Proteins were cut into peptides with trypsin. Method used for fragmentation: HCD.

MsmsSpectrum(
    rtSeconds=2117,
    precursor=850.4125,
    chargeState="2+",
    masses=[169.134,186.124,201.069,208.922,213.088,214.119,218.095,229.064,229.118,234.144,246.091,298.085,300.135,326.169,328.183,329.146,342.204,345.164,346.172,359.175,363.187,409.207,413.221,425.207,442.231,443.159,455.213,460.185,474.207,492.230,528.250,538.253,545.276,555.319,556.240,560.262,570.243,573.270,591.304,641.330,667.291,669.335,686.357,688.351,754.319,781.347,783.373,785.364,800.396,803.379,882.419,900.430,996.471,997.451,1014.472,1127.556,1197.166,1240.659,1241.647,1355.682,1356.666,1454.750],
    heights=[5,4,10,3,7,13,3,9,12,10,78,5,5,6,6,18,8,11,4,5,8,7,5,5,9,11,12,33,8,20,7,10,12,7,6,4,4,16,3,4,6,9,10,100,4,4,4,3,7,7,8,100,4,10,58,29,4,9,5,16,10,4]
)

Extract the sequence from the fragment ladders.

Neutral mass 1698.810 Da (precursor m/z 850.4125, 2+).

y fragments, read from the C-terminus, starting with one water and one proton (19.018):
y2 234.144: +215.126 = possibly K + S (order not shown)
y3 363.187: +129.043 = E
y4 492.230: +129.043 = E
y5 591.304: +99.074 = V
y6 688.351: +97.047 = P
y7 803.379: +115.028 = D
y8 900.430: +97.051 = P
y9 1014.472: +114.042 = N
y10 1127.556: +113.084 = L/I
y11 1240.659: +113.103 = L/I
y12 1355.682: +115.023 = D
y13 1454.750: +99.068 = V
Delta mass, final y ion to intact peptide (MH+): 245.07 = possibly M + N (order not shown)

b series, N-terminal end first, starting from the mass of a proton (1.007):
b2 246.091: +245.084 = possibly M + N (order not shown)
b3 345.164: +99.073 = V
b4 460.185: +115.021 = D
b5 573.270: +113.085 = L/I
b6 686.357: +113.087 = L/I
b7 800.396: +114.039 = N

Combined: (245.084 Da)VDLLNPDPVEE(215.126 Da). These steps give only the mass of each gap. L = Leu or Ile.

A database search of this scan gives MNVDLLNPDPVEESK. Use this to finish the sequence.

Gap 245.084 -> MN (245.083)
Gap 215.126 -> SK (215.127)
Its calculated mass is 1698.813 Da, and the precursor gives 1698.810.

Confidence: 99%
Fragment annotation:
mz,ion
186.12,int NV-CO
213.09,int PD
214.12,int NV
218.10,a2
229.06,b2-NH3
229.12,int DL
234.14,y2
246.09,b2
326.17,int PVE
329.15,int NVD
342.20,int DLL
345.16,b3
363.19,y3
409.21,int PDPV
442.23,int NVDL
443.16,b4-NH3
455.21,int PVEE
460.19,b4
492.23,y4
538.25,int PDPVE
545.28,a5
556.24,b5-NH3
573.27,b5
591.30,y5
667.29,int PDPVEE
669.34,b6-NH3
686.36,b6
688.35,y6
783.37,b7-NH3
785.36,y7-H2O
800.40,b7
803.38,y7
882.42,y8-H2O
900.43,y8
996.47,y9-H2O
997.45,y9-NH3
1014.47,y9
1127.56,y10
1240.66,y11
1355.68,y12
1454.75,y13